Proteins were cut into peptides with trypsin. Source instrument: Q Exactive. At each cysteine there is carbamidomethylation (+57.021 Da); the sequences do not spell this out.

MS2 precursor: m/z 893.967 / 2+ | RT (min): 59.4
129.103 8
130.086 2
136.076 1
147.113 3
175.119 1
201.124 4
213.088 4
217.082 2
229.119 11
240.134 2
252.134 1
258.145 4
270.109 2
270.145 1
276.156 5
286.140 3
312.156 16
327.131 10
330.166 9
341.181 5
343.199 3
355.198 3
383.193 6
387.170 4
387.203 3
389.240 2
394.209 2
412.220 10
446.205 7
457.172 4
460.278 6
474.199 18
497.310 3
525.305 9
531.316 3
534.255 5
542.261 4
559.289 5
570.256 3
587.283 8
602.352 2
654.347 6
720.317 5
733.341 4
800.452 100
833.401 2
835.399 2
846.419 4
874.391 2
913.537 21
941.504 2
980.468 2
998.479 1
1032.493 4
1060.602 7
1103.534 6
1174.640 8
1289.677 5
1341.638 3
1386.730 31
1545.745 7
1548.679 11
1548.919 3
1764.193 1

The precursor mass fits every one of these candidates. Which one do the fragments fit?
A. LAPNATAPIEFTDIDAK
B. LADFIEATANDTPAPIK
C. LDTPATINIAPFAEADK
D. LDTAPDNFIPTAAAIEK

Choice D, LDTAPDNFIPTAAAIEK. b and y ions matched in the spectrum: 1 for A, 1 for B, 4 for C and 15 for D.

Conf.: very strong
Marked peaks: 147.113 = y1 | 276.156 = y2 | 389.240 = y3 | 460.278 = y4 | 531.316 = y5 | 602.352 = y6 | 800.452 = y8 | 913.537 = y9 | 1060.602 = y10 | 1174.640 = y11 | 1289.677 = y12 | 1386.730 = y13 | 229.119 = b2 | 330.166 = b3 | 874.391 = b8 | 129.103 = y1-H2O | 130.086 = y1-NH3 | 258.145 = y2-H2O | 312.156 = b3-H2O | 383.193 = b4-H2O | 201.124 = a2 | 213.088 = PD internal | 217.082 = DT internal | 252.134 = TAP-H2O internal | 270.145 = TAP internal | 327.131 = PDN internal | 341.181 = PTAA internal | 412.220 = PTAAA internal | 474.199 = PDNF internal | 525.305 = PTAAAI internal | 587.283 = PDNFI internal